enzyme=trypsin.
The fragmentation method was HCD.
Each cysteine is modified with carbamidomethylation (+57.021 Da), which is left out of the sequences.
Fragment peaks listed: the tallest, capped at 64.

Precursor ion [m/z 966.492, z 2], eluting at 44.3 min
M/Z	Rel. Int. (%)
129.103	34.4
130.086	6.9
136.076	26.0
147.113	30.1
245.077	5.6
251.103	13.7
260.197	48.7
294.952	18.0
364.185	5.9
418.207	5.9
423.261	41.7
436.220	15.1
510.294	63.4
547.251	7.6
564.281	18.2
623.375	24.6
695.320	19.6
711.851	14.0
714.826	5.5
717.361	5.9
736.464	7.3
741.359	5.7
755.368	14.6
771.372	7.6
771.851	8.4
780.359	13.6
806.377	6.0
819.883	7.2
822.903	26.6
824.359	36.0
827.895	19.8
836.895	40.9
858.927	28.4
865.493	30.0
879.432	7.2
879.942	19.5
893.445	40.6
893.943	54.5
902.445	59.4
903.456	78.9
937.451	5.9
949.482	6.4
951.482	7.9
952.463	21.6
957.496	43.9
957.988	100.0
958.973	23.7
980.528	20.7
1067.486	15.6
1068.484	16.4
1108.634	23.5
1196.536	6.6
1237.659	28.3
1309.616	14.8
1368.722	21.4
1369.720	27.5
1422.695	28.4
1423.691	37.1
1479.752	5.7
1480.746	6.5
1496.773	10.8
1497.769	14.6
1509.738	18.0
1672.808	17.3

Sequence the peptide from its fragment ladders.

The precursor appears at m/z 966.492 with charge 2+; its neutral mass is 1930.969 Da.

Reading from the C-terminal end, the y series starts at water plus a proton (19.018):
y1 147.113: +128.095 = K
y2 260.197: +113.084 = L/I
y3 423.261: +163.064 = Y
y4 510.294: +87.033 = S
y5 623.375: +113.081 = L/I
y6 736.464: +113.089 = L/I
y7 865.493: +129.029 = E
y8 980.528: +115.035 = D
y9 1108.634: +128.106 = K
y10 1237.659: +129.025 = E
y12 1496.773: +259.114 = a gap consistent with C(+57.02) + V, or M + Q
Going from the last y ion to the whole peptide (MH+): 435.20 = a stretch of undetermined residues

b fragments, read from the N-terminus, starting with one proton (1.007):
b? 436.220: +435.213 = a stretch of undetermined residues
b? 564.281: +128.061 = Q
b? 695.320: +131.039 = M
b? 824.359: +129.039 = E
b? 952.463: +128.104 = K
b? 1067.486: +115.023 = D
b? 1196.536: +129.050 = E
b? 1309.616: +113.080 = L/I
b? 1422.695: +113.079 = L/I
b? 1509.738: +87.043 = S
b? 1672.808: +163.070 = Y
Last b -> MH+ - H2O (whole peptide): 241.16 = a gap consistent with L/I + Q

Reading, N- to C-terminus: <435.213>QMEKDELLSYLK (unresolved stretches are given as masses). Leu and Ile weigh the same, so both are written L.

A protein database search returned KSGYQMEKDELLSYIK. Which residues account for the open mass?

The gap of 435.213 is KSGY, calculated 435.212.
Whole peptide: calculated 1930.971 Da, measured 1930.969.

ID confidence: 99%
Assignments: 957.988 is precursor-NH3++; 510.294 is y4+; 902.445 is y15++; 893.943 is y15-NH3++; 260.197 is y2+; 957.496 is precursor-H2O++; 423.261 is y3+; 836.895 is b14++; 893.445 is b15++; 1423.691 is b12+ M+1; 824.359 is b7+; 129.103 is y1-H2O+; 147.113 is y1+; 865.493 is y7+; 1422.695 is b12+; 858.927 is y14++; 1237.659 is y10+; 1369.720 is y11+ M+1; 136.076 is Y immonium; 623.375 is y5+; 1108.634 is y9+; 952.463 is b8+; 1368.722 is y11+; 980.528 is y8+; 827.895 is b14-H2O++; 695.320 is b6+; 564.281 is b5+; 1509.738 is b13+; 1672.808 is b14+; 1068.484 is b9+ M+1; 1067.486 is b9+; 436.220 is b4+; 1309.616 is b11+; 755.368 is b13++; 1497.769 is y12+ M+1; 711.851 is b12++; 251.103 is int SY; 1496.773 is y12+; 547.251 is b5-NH3+; 736.464 is y6+; 130.086 is y1-NH3+; 1196.536 is b10+; 1480.746 is y12-NH3+ M+1; 418.207 is b4-H2O+; 364.185 is int LSY; 1479.752 is y12-NH3+; 245.077 is int DE